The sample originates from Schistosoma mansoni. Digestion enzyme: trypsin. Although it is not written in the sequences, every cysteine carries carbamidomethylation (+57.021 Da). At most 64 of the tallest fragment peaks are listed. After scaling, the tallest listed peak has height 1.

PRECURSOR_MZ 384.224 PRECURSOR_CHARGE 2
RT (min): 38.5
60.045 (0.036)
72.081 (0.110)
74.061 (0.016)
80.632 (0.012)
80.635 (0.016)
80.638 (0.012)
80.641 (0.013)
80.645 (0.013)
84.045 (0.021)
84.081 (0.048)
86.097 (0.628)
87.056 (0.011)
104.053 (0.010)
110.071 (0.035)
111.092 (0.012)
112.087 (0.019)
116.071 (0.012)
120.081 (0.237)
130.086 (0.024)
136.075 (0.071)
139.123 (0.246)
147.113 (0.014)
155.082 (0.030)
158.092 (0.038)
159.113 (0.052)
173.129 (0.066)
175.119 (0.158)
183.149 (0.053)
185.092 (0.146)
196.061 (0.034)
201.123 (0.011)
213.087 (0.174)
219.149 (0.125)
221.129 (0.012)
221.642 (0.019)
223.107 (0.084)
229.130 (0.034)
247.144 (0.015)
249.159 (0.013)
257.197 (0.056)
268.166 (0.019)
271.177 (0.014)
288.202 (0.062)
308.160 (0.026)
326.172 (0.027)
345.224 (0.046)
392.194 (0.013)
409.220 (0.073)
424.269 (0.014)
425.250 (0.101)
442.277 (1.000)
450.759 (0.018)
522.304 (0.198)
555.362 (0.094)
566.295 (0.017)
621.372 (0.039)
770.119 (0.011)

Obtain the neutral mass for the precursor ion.
Computed: 766.433 Da. Method: (m/z − 1.00728) × 2.

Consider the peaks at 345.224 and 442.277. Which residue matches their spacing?
Observed 97.053, residue mass 97.053, matched to proline (P).

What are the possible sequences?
{"DPLPGIR": "high, 99%"}

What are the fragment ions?
y4+ = 442.28 | L/I immonium = 86.10 | b2+ = 213.09 | y1+ = 175.12 | a2+ = 185.09 | y4-NH3+ = 425.25 | y5+ = 555.36 | y2+ = 288.20 | y3+ = 345.22 | y1-NH3+ = 158.09 | internal PG = 155.08 | b3+ = 326.17 | b3-H2O+ = 308.16 | internal LPG = 268.17 | y4++ = 221.64 | R-NH3 immonium = 112.09 | y4-H2O+ = 424.27 | y2-NH3+ = 271.18

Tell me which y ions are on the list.
y1, y2, y3, y4 and y5.